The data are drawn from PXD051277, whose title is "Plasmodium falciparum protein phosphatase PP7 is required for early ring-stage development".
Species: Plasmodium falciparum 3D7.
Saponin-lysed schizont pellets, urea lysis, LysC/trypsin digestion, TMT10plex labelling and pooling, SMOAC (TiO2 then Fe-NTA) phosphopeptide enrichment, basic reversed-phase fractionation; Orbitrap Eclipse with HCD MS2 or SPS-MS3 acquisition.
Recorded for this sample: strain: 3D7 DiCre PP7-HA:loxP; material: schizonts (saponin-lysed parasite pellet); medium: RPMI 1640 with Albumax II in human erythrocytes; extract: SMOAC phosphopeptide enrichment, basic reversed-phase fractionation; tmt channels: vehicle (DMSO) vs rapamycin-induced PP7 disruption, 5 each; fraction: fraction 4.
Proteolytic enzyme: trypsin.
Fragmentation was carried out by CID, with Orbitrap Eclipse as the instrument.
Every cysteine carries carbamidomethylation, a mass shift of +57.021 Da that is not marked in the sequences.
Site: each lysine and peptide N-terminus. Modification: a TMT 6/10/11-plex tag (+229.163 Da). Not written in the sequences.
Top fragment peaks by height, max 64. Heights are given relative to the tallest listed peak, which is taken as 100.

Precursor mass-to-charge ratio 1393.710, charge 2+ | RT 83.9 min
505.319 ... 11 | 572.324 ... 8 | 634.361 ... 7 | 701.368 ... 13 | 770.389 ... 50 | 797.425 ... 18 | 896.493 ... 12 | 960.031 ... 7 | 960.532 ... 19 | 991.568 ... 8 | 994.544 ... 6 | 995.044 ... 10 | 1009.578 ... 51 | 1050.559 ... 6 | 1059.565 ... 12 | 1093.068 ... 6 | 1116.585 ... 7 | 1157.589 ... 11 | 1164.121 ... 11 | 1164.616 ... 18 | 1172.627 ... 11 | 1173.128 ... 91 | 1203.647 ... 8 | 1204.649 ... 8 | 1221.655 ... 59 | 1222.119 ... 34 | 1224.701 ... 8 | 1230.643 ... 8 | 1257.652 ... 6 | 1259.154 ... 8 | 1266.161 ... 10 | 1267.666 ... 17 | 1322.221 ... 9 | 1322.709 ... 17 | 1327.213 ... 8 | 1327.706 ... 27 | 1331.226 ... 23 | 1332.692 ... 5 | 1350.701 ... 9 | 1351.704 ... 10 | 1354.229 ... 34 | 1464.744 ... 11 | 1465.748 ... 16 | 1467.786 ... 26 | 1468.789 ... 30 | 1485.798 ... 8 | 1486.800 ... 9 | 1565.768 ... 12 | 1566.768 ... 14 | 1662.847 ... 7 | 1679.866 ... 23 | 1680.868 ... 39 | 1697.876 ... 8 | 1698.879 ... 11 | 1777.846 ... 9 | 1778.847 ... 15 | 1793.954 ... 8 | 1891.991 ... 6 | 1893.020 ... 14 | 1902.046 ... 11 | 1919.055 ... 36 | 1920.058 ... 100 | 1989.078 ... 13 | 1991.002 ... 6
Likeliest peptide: DLNES[Phospho]PKNEPDIVYEEK [almost certain, 99%]
Modified residues: phosphorylation on S5
Elemental formula: C111[13C]12H196N24[15N]3O43P
Bonds covered: 11 of 16
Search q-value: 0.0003
Source protein: Uncharacterized protein (PF3D7_1445700, Q8IL16)
Taxon: Plasmodium falciparum
Neutral mass: 2785.405 Da
Stretches of unproven order: D1-N3, P6-K7, P10-D11, E16-K17
Matched peaks:
505.319: y2
634.361: y3
797.425: y4
896.493: y5
1009.578: y6
1221.655: y8
1350.701: y9
1464.744: y10
1919.055: y12
960.031: y12^2
572.324: b3
701.368: b4
1565.768: b9
1777.846: b11
991.568: y6-18
1203.647: y8-18
1332.692: y9-18
994.544: y13-98^2
1172.627: y16-98^2
770.389: b5-98
1224.701: b7-98
1467.786: b9-98
1679.866: b11-98
995.044: y13-98^2 isotope
1204.649: y8-18 isotope
1351.704: y9 isotope
1465.748: y10 isotope
1468.789: b9-98 isotope
1566.768: b9 isotope
1680.868: b11-98 isotope
1778.847: b11 isotope